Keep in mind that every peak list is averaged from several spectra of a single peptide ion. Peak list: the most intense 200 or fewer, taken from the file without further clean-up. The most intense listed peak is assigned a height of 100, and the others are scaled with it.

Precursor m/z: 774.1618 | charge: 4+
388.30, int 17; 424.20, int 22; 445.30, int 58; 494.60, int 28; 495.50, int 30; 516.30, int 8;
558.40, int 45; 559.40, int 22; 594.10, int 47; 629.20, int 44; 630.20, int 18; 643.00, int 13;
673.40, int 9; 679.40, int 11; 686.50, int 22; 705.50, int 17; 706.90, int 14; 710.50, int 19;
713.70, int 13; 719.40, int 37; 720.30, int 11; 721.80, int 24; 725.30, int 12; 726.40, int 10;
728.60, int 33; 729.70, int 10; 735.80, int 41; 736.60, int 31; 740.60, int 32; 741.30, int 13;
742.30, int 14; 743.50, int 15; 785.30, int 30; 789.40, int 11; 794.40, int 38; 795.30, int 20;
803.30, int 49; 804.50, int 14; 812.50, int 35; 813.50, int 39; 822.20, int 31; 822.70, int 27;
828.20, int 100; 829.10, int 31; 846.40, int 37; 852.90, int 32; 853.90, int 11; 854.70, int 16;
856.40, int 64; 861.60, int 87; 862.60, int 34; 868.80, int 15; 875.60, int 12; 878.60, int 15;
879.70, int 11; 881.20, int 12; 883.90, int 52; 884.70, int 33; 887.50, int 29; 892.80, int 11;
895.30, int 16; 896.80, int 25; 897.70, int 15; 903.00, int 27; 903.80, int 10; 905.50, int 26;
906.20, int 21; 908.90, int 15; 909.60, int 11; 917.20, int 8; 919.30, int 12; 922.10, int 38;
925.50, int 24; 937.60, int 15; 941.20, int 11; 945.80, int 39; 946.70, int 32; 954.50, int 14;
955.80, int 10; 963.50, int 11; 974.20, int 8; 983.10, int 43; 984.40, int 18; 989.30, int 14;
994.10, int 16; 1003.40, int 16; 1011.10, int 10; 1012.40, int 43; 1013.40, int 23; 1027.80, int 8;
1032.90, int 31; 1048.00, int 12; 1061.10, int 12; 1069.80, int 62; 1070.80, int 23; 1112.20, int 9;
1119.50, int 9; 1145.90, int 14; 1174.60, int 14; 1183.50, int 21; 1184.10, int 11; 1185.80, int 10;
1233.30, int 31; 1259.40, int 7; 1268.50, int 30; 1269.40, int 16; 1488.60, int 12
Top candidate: EQIAAVFDRPYFSVVSVDDVAGVALGGALK
Probability correct: 99%
Mods: none
Monoisotopic mass: 3092.6183 Da
Matched intensity: 25%
Bond coverage: 13 of 29
Order not shown by the fragments: E1-R9, Y11-F12, S13-V14, D18-V20, A21-G22, G27-K30
Fragment assignments: 388.30 [y4]; 424.20 [b4-18]; 445.30 [y5]; 558.40 [y6]; 559.40 [y6+i]; 629.20 [y7]; 630.20 [y7+i]; 643.00 [y14^2]; 686.50 [y15^2]; 710.50 [y8-18 or b12-18^2]; 719.40 [b12^2]; 728.60 [y8]; 729.70 [y8+i]; 735.80 [y16^2]; 812.50 [b14^2]; 856.40 [y10]; 905.50 [b16^2]; 937.60 [y11-18]; 984.40 [y20^2]; 1032.90 [y21^2]; 1119.50 [b20^2]; 1185.80 [y13]; 1233.30 [b23^2]

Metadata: organism=Schizosaccharomyces pombe. Dissociation method: CID. MS2 resolution: low (0.5 m/z tolerance).